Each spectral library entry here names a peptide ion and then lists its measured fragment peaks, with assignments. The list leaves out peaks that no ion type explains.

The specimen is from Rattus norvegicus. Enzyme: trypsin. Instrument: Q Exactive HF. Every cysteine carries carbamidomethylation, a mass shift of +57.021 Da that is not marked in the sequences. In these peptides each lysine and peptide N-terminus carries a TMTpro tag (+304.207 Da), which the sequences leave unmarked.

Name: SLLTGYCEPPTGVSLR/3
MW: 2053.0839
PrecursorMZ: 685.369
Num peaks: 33
136.076 36 Y immonium
157.097 7 GV internal
159.077 3 TG internal
175.119 6 y1
238.119 4 PTG-H2O internal
256.130 3 PTG internal
290.081 5 CE internal
305.215 6 tag ion
375.235 3 y3
392.247 7 b1
477.336 2 a2
487.320 2 b2-H2O
505.331 21 b2
531.326 7 y5
590.420 3 a3
618.415 21 b3
632.373 9 y6
701.454 2 b4-H2O
712.403 2 y7-NH3
719.465 15 b4
729.427 38 y7
758.475 11 b5-H2O
776.485 35 b5
808.470 3 y8-H2O
809.452 8 y8-NH3
826.479 100 y8
911.554 7 a6
937.511 4 y9-H2O
939.548 12 b6
955.522 10 y9
1099.583 3 b7
1115.553 11 y10
1228.621 5 b8
Match confidence: 99%

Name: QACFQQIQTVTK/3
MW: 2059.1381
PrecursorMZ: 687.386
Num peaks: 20
120.081 74 F immonium
305.215 29 tag ion
433.273 23 b1
451.320 66 y1
504.311 31 b2
552.368 98 y2
651.436 27 y3
664.341 100 b3
752.484 40 y4
783.414 13 a4
811.409 66 b4
862.532 13 y5-H2O
863.518 13 y5-NH3
880.543 23 y5
911.474 9 a5
939.468 60 b5
993.625 6 y6
1039.531 9 a6
1067.526 81 b6
1180.610 15 b7
Match confidence: 99%

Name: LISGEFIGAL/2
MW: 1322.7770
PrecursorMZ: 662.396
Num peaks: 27
120.081 68 F immonium
171.113 5 IG internal
187.071 3 GE internal
203.139 5 y2
233.165 6 FI-CO internal
242.150 3 y3-H2O
260.161 2 y3
261.160 3 FI internal
274.104 3 SGE internal
305.215 4 tag ion
318.181 2 FIG internal
373.245 1 y4
390.304 3 a1
418.299 15 b1
531.383 17 b2
600.404 2 b3-H2O
618.415 10 b3
657.426 2 b4-H2O
675.436 13 b4
776.484 10 a5
786.469 2 b5-H2O
804.479 100 b5
923.552 13 a6
933.537 4 b6-H2O
951.547 60 b6
1064.631 2 b7
1121.653 2 b8
Match confidence: 99%

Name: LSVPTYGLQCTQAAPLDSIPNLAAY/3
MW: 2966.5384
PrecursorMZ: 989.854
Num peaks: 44
136.076 19 Y immonium
171.113 4 GL internal
182.081 8 y1
183.149 9 PL-CO internal
184.108 6 PN-CO internal
211.144 8 PL internal
212.103 44 PN internal
230.114 5 TQ internal
242.150 7 LQ internal
253.118 6 y2
299.172 7 GLQ internal
301.150 6 TQA internal
305.215 7 tag ion
325.187 41 IPN internal
326.171 28 PLD internal
390.146 10 QCT internal
396.224 24 PNLA internal
413.203 15 PLDS internal
418.299 17 b1
419.192 6 PTYG internal
467.261 17 PNLAA internal
505.331 21 b2
526.287 4 PLDSI internal
576.404 11 a3
586.389 19 b3-H2O
604.399 100 b3
648.336 32 y6
660.336 10 PTYGLQ internal
701.452 4 b4
784.491 10 b5-H2O
802.500 37 b5
937.569 6 a6
947.553 19 b6-H2O
965.564 30 b6
1004.575 7 b7-H2O
1022.585 84 b7
1107.673 5 a8
1135.670 59 b8
1263.729 39 b9
1423.759 26 b10
1524.809 4 b11
1706.884 4 b13-NH3
1723.902 39 b13
1794.940 10 b14
Match confidence: 99%